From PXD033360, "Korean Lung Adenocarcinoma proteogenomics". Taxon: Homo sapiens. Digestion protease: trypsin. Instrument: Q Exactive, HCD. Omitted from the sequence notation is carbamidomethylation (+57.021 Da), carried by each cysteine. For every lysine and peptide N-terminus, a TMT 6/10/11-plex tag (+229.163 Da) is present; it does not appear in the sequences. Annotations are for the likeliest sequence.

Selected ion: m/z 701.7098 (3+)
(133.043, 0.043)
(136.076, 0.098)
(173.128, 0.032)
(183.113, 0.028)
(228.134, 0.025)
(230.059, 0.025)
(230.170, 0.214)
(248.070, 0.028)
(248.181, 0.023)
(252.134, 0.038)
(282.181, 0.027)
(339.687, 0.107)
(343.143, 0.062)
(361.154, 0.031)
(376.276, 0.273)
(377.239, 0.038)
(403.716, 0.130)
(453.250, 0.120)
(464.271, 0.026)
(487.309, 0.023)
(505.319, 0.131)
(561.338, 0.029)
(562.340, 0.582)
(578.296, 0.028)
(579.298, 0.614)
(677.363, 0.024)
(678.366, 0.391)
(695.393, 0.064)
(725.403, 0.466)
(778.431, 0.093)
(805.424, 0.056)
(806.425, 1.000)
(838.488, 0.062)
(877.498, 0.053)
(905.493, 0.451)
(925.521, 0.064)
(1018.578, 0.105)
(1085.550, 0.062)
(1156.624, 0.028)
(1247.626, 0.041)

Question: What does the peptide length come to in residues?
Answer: The peptide has 14 residues.

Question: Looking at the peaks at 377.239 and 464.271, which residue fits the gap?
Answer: For a gap of 87.032, the match is serine (S), with residue mass 87.032.

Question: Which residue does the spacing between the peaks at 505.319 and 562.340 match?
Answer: That is a gap of 57.021, so it matches glycine (G) (residue mass 57.021).

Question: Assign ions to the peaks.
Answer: {"Imm-C(cam)": 133.043, "Imm-Y": 136.076, "internal-VQ": 228.134, "internal-CS-H2O": 230.059, "cleaved tag": 230.170, "internal-CS": 248.070, "internal-LCS-H2O": 343.143, "internal-LCS": 361.154, "y1": 376.276, "b1": 377.239, "b2": 464.271, "y2-H2O": 487.309, "y2": 505.319, "y3": 562.340, "b3": 579.298, "b4": 678.366, "y4": 725.403, "a5": 778.431, "b5": 806.425, "y5": 838.488, "a6": 877.498, "b6": 905.493, "y6": 925.521, "b7": 1018.578, "y7": 1085.550, "b9-H2O": 1247.626}

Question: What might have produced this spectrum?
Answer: FSDVQVLCSLYGEK
Conf.: very high

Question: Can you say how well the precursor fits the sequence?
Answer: The computed m/z is 701.7114; the error is therefore -2.3 ppm.

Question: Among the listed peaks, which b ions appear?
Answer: b1, b2, b3, b4, b5, b6 and b7.

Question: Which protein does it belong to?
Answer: Envoplakin (EVPL, Q92817), residues 617 to 630.